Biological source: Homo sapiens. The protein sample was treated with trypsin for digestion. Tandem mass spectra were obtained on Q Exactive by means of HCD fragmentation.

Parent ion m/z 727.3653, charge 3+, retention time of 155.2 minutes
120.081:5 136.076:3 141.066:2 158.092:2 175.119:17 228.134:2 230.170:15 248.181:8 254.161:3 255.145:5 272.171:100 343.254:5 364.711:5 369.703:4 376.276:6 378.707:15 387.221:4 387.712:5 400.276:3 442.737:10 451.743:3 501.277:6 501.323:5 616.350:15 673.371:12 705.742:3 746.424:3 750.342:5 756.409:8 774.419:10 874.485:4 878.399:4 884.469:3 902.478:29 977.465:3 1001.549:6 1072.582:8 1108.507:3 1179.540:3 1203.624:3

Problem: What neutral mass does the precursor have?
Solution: 2179.074 Da, from (m/z − 1.00728) × 3.

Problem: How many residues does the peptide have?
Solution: 18 amino acid residues.

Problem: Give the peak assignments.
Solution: 120.081: Imm-F, 158.092: y1-NH3, 175.119: y1, 228.134: internal-QV, 230.170: tag ion, 254.161: y2-H2O, 255.145: y2-NH3, 272.171: y2, 343.254: b1, 400.276: b2, 501.323: b3, 616.350: b4, 673.371: b5, 746.424: a6, 750.342: y6, 756.409: b6-H2O, 774.419: b6, 874.485: a7, 878.399: y7, 884.469: b7-H2O, 902.478: b7, 977.465: y8, 1001.549: b8, 1072.582: b9, 1108.507: y9, 1179.540: y10, 1203.624: b10

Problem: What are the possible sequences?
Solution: (tmt)-IGTDGTQVAMVQFTDDPR
Match confidence: 99%